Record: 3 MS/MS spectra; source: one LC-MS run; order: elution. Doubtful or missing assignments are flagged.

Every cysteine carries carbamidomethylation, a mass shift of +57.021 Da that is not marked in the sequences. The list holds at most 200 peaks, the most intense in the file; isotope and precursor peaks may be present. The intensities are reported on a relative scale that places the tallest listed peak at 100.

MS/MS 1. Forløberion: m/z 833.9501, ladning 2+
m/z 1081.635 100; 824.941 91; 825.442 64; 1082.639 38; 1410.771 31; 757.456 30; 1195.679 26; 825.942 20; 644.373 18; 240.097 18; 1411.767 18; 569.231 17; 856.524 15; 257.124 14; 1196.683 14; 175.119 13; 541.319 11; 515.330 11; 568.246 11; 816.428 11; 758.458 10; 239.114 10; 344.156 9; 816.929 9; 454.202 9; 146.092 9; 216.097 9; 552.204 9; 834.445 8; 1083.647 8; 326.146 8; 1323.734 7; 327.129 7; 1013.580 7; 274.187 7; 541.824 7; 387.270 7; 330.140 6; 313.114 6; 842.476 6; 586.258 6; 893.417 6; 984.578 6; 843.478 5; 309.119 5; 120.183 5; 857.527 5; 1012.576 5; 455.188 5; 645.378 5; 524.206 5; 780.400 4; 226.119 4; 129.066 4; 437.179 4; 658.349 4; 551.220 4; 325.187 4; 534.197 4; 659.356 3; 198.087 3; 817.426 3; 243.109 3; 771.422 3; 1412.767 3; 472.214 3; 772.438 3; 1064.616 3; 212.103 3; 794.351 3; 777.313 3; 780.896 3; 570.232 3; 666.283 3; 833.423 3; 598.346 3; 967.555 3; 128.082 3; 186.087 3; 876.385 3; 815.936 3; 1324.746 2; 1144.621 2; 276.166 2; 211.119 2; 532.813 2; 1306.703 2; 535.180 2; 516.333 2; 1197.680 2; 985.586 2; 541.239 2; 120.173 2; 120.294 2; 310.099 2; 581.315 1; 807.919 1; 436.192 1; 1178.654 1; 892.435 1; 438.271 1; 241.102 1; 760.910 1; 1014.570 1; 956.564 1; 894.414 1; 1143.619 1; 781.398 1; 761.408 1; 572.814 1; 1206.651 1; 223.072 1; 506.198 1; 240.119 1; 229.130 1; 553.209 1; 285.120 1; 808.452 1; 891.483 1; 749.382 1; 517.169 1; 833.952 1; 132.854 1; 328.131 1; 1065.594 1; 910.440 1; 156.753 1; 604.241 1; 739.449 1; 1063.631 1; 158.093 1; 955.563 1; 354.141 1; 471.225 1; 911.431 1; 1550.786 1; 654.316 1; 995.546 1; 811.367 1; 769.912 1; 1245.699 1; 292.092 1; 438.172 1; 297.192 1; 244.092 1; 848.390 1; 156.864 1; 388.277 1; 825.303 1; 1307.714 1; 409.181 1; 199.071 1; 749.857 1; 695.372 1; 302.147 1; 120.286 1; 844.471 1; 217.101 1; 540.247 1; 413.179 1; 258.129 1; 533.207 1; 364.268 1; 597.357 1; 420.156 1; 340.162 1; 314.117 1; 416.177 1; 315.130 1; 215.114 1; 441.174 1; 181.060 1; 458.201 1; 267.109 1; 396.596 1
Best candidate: not identified
Neutral mass: 1665.886 Da

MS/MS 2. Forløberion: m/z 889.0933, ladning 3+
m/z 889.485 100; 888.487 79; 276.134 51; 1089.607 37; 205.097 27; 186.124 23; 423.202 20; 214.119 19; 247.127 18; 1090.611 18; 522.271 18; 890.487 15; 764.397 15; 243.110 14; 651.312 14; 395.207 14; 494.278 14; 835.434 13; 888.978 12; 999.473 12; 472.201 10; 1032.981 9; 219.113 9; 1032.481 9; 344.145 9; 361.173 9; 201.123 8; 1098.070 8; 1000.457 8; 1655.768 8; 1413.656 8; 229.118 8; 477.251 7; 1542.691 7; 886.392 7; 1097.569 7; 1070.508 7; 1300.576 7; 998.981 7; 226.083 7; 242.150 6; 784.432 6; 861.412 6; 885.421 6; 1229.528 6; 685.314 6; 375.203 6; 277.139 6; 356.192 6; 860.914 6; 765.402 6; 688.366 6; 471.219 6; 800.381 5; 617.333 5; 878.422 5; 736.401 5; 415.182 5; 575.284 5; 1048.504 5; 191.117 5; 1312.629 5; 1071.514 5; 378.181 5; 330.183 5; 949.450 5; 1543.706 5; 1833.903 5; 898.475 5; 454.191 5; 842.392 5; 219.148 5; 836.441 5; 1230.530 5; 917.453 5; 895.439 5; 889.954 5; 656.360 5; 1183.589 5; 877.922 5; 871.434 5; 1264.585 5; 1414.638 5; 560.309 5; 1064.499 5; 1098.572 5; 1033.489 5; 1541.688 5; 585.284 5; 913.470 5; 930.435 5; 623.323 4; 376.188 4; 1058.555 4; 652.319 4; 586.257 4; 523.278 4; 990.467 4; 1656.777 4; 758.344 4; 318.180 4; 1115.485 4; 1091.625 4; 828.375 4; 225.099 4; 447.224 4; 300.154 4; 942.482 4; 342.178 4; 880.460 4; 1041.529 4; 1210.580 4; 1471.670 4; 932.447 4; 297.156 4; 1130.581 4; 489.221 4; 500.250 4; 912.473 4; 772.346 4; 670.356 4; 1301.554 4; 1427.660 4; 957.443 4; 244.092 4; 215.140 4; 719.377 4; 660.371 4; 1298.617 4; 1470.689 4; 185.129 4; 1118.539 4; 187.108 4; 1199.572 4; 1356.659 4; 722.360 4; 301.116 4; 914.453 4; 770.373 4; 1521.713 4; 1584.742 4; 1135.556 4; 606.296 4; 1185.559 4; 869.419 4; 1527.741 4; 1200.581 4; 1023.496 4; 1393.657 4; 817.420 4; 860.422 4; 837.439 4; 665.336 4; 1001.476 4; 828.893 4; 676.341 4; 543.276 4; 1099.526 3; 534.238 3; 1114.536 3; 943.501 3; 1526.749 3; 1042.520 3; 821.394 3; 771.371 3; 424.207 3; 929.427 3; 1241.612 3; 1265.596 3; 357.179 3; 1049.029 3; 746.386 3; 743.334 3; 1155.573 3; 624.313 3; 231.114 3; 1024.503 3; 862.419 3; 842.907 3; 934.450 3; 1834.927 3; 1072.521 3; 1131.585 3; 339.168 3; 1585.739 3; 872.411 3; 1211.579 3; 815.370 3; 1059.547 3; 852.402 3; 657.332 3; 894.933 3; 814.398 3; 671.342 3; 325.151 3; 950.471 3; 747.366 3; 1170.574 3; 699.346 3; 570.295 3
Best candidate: none found
Neutral mass: 2664.258 Da

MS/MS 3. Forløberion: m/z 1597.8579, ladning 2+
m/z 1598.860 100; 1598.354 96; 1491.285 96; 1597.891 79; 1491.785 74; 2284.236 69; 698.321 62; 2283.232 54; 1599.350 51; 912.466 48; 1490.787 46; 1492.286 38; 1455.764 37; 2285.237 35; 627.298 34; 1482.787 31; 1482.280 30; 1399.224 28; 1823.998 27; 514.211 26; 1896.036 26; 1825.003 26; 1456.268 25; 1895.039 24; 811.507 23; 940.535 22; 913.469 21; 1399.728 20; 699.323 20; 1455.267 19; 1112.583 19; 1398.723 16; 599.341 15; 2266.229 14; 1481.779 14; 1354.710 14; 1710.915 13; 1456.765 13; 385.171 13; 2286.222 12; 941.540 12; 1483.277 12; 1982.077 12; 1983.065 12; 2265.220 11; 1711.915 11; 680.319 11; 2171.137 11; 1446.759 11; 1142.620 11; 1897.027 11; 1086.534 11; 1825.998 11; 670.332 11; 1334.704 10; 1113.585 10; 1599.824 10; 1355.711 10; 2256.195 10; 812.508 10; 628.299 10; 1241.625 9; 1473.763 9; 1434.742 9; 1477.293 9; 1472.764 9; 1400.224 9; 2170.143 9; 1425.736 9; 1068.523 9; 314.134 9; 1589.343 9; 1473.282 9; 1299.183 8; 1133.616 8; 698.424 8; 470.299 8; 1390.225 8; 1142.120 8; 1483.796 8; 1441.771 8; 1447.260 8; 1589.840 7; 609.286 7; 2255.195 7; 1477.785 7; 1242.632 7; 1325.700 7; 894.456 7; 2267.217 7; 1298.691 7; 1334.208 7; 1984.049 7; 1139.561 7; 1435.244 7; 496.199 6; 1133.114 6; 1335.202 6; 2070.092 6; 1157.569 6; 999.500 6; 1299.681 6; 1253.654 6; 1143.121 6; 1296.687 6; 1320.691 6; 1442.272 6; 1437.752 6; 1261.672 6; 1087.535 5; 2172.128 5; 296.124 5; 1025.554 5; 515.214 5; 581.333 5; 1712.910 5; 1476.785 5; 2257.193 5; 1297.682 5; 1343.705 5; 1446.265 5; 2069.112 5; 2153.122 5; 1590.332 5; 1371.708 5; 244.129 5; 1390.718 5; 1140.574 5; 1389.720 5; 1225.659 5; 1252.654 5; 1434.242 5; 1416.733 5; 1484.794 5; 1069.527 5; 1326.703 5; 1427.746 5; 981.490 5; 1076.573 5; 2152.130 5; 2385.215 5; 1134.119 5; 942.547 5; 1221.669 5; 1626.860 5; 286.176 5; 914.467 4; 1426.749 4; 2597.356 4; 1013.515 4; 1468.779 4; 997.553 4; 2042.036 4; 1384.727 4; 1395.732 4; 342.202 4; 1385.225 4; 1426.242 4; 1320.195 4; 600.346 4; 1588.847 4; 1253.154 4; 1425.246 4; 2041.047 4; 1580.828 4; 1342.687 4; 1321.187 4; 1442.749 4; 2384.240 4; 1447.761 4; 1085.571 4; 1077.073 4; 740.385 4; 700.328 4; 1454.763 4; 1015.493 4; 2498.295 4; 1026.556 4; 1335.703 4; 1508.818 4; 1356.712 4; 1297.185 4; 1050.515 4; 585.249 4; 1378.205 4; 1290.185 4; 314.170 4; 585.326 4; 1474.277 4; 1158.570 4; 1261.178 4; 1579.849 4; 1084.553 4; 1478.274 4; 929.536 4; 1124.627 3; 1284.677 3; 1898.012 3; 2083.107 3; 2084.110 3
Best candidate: unassigned
Neutral mass: 3193.701 Da

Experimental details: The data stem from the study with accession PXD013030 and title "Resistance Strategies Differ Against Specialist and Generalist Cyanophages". The sample: organism: Synechococcus; treatment: cyanophage infection. Digestion was done with trypsin. Instrument: Q Exactive; fragmentation: HCD.